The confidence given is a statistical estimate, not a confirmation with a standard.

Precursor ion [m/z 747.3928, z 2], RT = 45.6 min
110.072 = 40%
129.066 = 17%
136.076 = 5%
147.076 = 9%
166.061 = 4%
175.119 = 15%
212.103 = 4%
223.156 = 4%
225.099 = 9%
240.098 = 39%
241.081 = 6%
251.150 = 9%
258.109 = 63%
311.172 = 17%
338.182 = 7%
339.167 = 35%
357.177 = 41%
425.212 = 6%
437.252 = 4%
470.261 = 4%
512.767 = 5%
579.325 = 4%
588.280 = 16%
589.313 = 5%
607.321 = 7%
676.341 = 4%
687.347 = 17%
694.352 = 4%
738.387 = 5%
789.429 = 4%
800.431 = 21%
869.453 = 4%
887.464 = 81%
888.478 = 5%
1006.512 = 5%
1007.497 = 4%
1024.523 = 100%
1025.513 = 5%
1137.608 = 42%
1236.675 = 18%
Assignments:
175.119	y1 +R
338.182	y2 +Y
425.212	y3 +S
588.280	y4 +Y
687.347	y5 +V
800.431	y6 +L
887.464	y7 +S
1024.523	y8 +H
512.767	y8²⁺
1137.608	y9 +I
1236.675	y10 +V
258.109	b2 +EQ
357.177	b3 +V
470.261	b4 +I
607.321	b5 +H
694.352	b6 +S
869.453	y7-H2O
1006.512	y8-H2O
1007.497	y8-NH3
240.098	b2-H2O
241.081	b2-NH3
339.167	b3-H2O
589.313	b5-H2O
676.341	b6-H2O
789.429	b7-H2O
579.325	a5
738.387	p-H2O²⁺
223.156	int IH-CO
225.099	int HS
251.150	int IH
437.252	int VIHS
110.072	Imm-H
136.076	Imm-Y
Top hit: EQVIHSLVYSYR (0.99)
PTMs: none; Precursor mass error: +2.4 ppm; Share of listed intensity explained: 91%; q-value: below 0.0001; From protein: 50S ribosomal protein L20 (rplT, A0ACD4B9R3); Measured neutral mass: 1492.771 Da; Stretches of unproven order: E1-Q2

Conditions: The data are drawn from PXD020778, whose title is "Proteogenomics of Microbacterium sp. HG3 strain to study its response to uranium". Sample organism: Microbacterium sp. Sample conditions: strain: HG3. Enzymatic digestion was performed using trypsin. Instrument | Q Exactive HF.